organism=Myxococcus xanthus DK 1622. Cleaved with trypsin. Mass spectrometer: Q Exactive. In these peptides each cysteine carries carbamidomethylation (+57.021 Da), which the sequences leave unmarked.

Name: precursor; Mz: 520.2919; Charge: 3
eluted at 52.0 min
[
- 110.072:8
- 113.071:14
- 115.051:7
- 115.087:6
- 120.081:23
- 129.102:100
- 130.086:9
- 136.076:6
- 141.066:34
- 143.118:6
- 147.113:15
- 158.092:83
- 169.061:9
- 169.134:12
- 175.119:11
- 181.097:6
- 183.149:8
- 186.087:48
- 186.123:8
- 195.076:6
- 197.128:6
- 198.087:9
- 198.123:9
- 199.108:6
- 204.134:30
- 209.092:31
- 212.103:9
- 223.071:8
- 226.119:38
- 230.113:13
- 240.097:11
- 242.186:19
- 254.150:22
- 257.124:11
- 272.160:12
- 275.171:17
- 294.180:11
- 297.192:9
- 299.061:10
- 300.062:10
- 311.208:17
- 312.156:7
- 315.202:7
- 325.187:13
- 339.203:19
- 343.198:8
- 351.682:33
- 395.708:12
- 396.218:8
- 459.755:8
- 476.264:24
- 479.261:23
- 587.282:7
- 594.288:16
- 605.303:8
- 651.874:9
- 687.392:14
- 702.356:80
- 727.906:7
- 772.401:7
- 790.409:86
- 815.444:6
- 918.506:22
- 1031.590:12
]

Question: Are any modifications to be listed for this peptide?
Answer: Nope.

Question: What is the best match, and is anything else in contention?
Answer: NAAGTILKPVDGFAGK
How sure: 99%

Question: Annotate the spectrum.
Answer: 120.08: imm(F), 129.10: y1-H2O, 130.09: y1-NH3, 147.11: y1, 158.09: a2, 169.06: b2-NH3, 186.09: b2, 186.12: y2-H2O, 204.13: y2, 212.10: internal-AGT-H2O, 230.11: internal-AGT, 240.10: b3-NH3, 254.15: internal-GTI-H2O, 257.12: b3, 272.16: internal-GTI, 275.17: y3, 312.16: internal-PVD, 343.20: internal-AGTI, 395.71: y8 2+, 459.76: y9 2+, 479.26: y5, 587.28: internal-PVDGFA, 594.29: y6, 651.87: y13 2+, 687.39: y14 2+, 772.40: y8-H2O, 790.41: y8, 918.51: y9, 1031.59: y10

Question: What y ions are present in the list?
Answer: y1, y2, y3, y5, y6, y8, y9, y10, y13 and y14.